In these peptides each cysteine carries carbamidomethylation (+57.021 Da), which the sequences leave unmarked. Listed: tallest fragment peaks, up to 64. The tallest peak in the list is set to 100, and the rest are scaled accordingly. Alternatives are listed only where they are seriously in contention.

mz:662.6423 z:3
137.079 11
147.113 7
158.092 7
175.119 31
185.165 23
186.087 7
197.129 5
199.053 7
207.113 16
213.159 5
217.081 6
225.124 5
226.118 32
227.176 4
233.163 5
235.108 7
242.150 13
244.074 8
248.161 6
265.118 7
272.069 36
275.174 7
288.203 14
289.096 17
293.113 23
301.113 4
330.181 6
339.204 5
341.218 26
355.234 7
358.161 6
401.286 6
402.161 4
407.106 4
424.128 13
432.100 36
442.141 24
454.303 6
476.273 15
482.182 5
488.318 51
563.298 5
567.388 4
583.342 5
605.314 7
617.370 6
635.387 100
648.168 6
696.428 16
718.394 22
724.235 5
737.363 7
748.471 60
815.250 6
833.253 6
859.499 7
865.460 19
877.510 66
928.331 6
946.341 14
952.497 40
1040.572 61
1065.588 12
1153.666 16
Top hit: CQ(-nh3)CTDGQIYEIFSLIR
Certainty: low, 55%
Could also be: CQCTDGQ(-nh3)IYEIFSLIR - very low, 15%
The site of the modification is ambiguous.
Observed mass: 1984.905 Da
Interpreted peaks (first sequence): y1-NH3 = 158.092, y1 = 175.119, internal-GQ = 186.087, internal-FS-CO = 207.113, internal-TD = 217.081, internal-LI = 227.176, internal-FS = 235.108, internal-QI = 242.150, a2 = 244.074, internal-YE-CO = 265.118, b2 = 272.069, y2 = 288.203, internal-YE = 293.113, internal-DGQ = 301.113, y3 = 401.286, internal-TDGQ = 402.161, b3 = 432.100, y4 = 488.318, y5-H2O = 617.370, y5 = 635.387, b5 = 648.168, y6 = 748.471, b7-H2O = 815.250, b7 = 833.253, y7-H2O = 859.499, y7 = 877.510, b8-H2O = 928.331, b8 = 946.341, y8 = 1040.572, y9 = 1153.666

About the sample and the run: Organism(s): Mus musculus. Sample details: material: whole brain lysate immunoprecipitate; treatment: anti-Gαo IP, GDP; dose: 100 µM nucleotide; extract: gel plug in-gel tryptic digest. Protease for the digest: trypsin. Spectra were acquired on Q Exactive Plus.